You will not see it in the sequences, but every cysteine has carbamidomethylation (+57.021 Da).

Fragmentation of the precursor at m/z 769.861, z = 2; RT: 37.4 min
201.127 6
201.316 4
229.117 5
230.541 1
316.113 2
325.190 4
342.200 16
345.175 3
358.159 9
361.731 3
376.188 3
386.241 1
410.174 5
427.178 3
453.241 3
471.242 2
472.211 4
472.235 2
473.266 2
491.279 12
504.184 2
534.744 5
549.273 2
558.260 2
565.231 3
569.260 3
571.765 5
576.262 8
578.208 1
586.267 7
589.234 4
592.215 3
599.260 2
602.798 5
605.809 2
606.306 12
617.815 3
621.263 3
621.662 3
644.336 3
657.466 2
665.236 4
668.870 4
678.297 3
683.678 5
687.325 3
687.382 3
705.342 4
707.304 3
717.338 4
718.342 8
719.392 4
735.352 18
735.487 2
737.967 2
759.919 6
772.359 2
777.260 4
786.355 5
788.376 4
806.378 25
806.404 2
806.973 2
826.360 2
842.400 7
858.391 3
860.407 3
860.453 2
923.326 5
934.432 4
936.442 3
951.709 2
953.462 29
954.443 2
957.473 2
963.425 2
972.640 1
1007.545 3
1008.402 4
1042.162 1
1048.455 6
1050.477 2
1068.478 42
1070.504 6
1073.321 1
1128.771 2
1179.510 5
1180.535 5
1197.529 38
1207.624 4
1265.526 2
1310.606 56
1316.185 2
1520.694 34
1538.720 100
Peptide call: EVLEDFAEDSEKK - 99%
PTMs: none
Calculated mass: 1537.7148 Da
Intensity explained: 64%
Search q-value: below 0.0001
From protein: Dynamin-like GTPase OPA1, mitochondrial (OPA1, A0A3Q1LJL3)
Location: 983-995
Taxon: Bos taurus
What each peak is: a2 at 201.127; b2 at 229.117; AED internal at 316.113; b3 at 342.200; SEK internal at 345.175; LED internal at 358.159; y3-H2O at 386.241; b4-H2O at 453.241; b4 at 471.242; y4-H2O at 473.266; y4 at 491.279; y9²⁺ at 534.744; b5 at 586.267; y10²⁺ at 599.260; y5 at 606.306; y12²⁺ at 705.342; y6-H2O at 717.338; y6 at 735.352; b7-H2O at 786.355; y7-H2O at 788.376; y7 at 806.378; y8-NH3 at 936.442; y8 at 953.462; b9 at 1048.455; y9-H2O at 1050.477; y9 at 1068.478; y10-H2O at 1179.510; y10 at 1197.529; y11 at 1310.606; p at 1538.720

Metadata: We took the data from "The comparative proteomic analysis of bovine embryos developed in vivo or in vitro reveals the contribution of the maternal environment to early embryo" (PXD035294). Taxon: Bos taurus. Recorded for this sample: material: pool of 4 embryos; time: 8-12 cell stage. The sample was digested using trypsin. For these measurements the instrument was timsTOF.